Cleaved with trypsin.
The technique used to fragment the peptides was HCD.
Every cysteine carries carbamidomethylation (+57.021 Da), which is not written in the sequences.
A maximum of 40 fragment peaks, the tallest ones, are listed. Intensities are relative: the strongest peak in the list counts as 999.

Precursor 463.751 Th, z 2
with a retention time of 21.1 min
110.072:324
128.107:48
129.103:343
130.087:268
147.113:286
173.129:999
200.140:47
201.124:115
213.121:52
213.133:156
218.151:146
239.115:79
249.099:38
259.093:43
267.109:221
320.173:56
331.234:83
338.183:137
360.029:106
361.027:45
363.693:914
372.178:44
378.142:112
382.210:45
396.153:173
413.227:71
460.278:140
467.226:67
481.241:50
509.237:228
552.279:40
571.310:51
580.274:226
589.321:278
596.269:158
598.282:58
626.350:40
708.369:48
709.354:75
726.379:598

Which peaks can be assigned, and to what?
{"147.113": "y1+ +K", "218.151": "y2+ +A", "331.234": "y3+ +L", "460.278": "y4+ +E", "589.321": "y5+ +E", "726.379": "y6+ +H", "363.693": "y6++", "413.227": "y7++ +V", "201.124": "b2+ +TV", "338.183": "b3+ +H", "467.226": "b4+ +E", "596.269": "b5+ +E", "709.354": "b6+ +L", "129.103": "y1-H2O+", "130.087": "y1-NH3+", "200.140": "y2-H2O+", "571.310": "y5-H2O+", "708.369": "y6-H2O+", "320.173": "b3-H2O+", "173.129": "a2+", "239.115": "int HE-CO", "249.099": "int HE-H2O", "259.093": "int EE", "267.109": "int HE", "372.178": "int EEL", "378.142": "int HEE-H2O", "396.153": "int HEE", "509.237": "int HEEL", "110.072": "Imm-H"}

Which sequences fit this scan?
1. TVHEELAK (confidence 99%)

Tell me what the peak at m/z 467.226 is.
The peak at m/z 467.226 is the ion b4+, which here means the first 4 residues (TVHE), charge 1+.